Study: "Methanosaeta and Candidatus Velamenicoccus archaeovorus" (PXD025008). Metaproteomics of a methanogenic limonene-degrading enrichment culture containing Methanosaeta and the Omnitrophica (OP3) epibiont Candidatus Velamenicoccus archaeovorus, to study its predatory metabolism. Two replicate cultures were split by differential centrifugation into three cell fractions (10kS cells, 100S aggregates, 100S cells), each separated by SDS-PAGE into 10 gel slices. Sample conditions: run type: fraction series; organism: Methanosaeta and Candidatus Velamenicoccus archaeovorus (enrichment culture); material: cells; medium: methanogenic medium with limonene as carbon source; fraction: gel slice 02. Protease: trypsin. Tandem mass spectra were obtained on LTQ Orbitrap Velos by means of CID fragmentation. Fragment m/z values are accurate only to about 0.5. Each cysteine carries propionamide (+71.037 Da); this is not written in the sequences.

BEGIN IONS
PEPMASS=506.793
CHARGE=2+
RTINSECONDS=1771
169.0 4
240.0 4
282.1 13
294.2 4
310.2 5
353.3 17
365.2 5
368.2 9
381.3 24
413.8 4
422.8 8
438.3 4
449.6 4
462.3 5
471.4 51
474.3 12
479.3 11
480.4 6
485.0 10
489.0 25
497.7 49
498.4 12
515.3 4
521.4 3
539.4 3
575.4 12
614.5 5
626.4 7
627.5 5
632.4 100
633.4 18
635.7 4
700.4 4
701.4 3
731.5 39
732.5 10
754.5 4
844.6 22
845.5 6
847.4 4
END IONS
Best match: APLVGTGIER 99%
Modifications: none
Theoretical neutral mass: 1011.5713 Da
Share of listed intensity explained: 75%
Cleavages seen: 6 of 9
Precursor neutral mass: 1011.571 Da
Identified fragments: b2 at 169.0, b3 at 282.1, a4 at 353.3, b4 at 381.3, y8-18^2 at 413.8, y8^2 at 422.8, b5 at 438.3, y9^2 at 471.4, y4 at 474.3, precursor-18^2 at 497.7, b6-18 at 521.4, b6 at 539.4, y5 at 575.4, y6-18 at 614.5, y6 at 632.4, y6 isotope at 633.4, y7 at 731.5, y7 isotope at 732.5, y8 at 844.6, y8 isotope at 845.5